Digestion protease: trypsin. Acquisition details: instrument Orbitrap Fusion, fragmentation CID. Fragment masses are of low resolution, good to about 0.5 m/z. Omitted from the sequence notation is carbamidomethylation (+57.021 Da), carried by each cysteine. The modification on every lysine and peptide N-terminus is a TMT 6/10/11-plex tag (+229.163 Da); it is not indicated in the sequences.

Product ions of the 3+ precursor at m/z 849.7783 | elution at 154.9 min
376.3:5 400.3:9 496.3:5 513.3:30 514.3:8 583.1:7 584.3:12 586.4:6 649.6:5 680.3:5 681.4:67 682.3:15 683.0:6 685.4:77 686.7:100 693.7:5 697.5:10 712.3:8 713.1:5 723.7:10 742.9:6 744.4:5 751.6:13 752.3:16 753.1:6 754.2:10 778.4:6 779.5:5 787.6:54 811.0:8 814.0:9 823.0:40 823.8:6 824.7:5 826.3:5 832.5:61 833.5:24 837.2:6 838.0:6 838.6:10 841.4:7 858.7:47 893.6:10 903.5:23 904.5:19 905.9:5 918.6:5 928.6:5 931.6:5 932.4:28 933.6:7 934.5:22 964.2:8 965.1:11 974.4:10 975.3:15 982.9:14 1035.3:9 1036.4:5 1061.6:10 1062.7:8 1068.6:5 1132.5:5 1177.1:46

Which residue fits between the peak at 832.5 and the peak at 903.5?
The gap comes to 71.0. The residue that fits is alanine (A), residue mass 71.0.

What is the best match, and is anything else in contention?
  GLLPAPPDADPDGGAAAFPWNLR (99%)

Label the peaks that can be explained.
b2: 400.3
b3: 513.3
b3 M+1: 514.3
b5: 681.4
b5 M+1: 682.3
y5: 685.4
y13^2: 686.7
b13^2: 723.7
b14-H2O^2: 742.9
b14^2: 752.3
b15^2: 787.6
b16-H2O^2: 814.0
b16^2: 823.0
y6: 832.5
y6 M+1: 833.5
b17^2: 858.7
y7: 903.5
b18^2: 932.4
y8: 974.4
b9: 1061.6
b9 M+1: 1062.7

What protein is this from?
F-box domain-containing protein (PAPYR_1864, A0ABQ8UUI8), residues 719 to 741.